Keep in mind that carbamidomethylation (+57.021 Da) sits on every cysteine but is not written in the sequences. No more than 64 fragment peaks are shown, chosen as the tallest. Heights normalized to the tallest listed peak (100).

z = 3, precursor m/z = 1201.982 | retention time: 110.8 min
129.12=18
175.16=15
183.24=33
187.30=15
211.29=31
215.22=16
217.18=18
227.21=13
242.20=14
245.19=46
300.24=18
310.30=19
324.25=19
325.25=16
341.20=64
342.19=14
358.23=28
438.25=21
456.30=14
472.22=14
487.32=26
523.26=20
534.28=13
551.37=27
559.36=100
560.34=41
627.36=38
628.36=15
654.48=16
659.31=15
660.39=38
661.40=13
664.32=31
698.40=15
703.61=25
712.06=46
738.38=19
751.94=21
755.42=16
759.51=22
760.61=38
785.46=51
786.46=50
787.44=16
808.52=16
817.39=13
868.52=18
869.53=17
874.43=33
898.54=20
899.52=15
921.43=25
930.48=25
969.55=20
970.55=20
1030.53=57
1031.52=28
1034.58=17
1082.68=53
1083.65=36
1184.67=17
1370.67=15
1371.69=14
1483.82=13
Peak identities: 559.36 is y5; 660.39 is y6; 759.51 is y7; 874.43 is y8; 487.32 is y9 2+; 1030.53 is y10; 930.48 is y18 2+; 215.22 is b2; 456.30 is b4; 1082.68 is b10; 712.06 is b13 2+; 760.61 is b14 2+; 129.12 is y1-H2O; 242.20 is y2-H2O; 1483.82 is y15-H2O; 310.30 is b3-H2O; 438.25 is b4-H2O; 738.38 is b7-H2O; 300.24 is a3; 560.34 is y5 iso1; 661.40 is y6 iso1; 1031.52 is y10 iso1; 1083.65 is b10 iso1
Putative peptide: ITLQN[+0.9840]GKLNVPENPIIPFIEGDGIGVDVTPAMLK
Match probability: 45%
Not ruled out: ITLQNGKLN[+0.9840]VPENPIIPFIEGDGIGVDVTPAMLK [40%]
Same sequence; the site is what is uncertain.
Observed mass: 3602.924 Da

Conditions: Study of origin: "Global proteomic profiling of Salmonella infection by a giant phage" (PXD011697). Derived from Salmonella phage SPN3US. Recorded for this sample: material: cells; medium: M9CA medium with glucose. Digestion was done with trypsin. The spectra were recorded on Orbitrap Fusion Lumos. Fragment tolerance: 0.5 m/z.